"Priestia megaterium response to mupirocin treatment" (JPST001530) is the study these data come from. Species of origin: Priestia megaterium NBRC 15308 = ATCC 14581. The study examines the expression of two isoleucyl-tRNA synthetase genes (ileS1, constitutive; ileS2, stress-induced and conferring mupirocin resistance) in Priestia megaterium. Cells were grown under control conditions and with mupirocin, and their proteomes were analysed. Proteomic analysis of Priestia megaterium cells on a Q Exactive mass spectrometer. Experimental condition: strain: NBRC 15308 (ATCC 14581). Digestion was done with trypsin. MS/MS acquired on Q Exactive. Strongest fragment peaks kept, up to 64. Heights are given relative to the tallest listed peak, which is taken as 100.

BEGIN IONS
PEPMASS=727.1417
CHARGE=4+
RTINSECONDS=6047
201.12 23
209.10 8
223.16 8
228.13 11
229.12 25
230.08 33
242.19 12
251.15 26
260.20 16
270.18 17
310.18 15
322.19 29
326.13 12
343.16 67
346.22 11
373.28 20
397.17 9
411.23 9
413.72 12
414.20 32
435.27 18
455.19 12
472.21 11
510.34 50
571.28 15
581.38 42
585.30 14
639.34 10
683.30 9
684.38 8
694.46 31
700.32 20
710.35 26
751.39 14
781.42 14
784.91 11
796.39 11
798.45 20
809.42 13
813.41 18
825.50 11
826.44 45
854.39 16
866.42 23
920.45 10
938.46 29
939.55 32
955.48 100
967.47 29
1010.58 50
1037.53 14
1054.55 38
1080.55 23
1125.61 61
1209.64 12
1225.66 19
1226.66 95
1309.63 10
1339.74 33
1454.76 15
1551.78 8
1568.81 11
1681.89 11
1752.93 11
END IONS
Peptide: AALKNDNVEVVAINDLTDANMLAHLLK 0.99
Chemical formula: C126H213N35O41S
Calculated mass: 2904.5379 Da
Cleavages seen: 18 of 26
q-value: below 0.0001
Neutral mass: 2904.538 Da
Stretches of unproven order: A1-V8, L26-K27
Fragment assignments: y(2) (260.20), y(3) (373.28), y(4) (510.34), y(5) (581.38), y(6) (694.46), y(7) (825.50), y(8) (939.55), y(9) (1010.58), y(10) (1125.61), y(11) (1226.66), y(12) (1339.74), y(13) (1454.76), y(14) (1568.81), y(14)(2+) (784.91), y(15) (1681.89), y(16) (1752.93), b(8) (826.44), b(8)(2+) (413.72), b(9) (955.48), b(10) (1054.55), y(2)-H2O (242.19), y(11)-NH3 (1209.64), y(14)-NH3 (1551.78), b(7)-NH3 (710.35), b(8)-NH3 (809.42), b(9)-NH3 (938.46), b(10)-NH3 (1037.53), a(8) (798.45), internal-VE-CO (201.12), internal-AH (209.10), internal-HL-CO (223.16), internal-IN (228.13), internal-VE (229.12), internal-ND (230.08), internal-HL (251.15), internal-VVA (270.18), internal-LAH (322.19), internal-NVE (343.16), internal-AIND (414.20), internal-LAHL (435.27), internal-KNDN (472.21)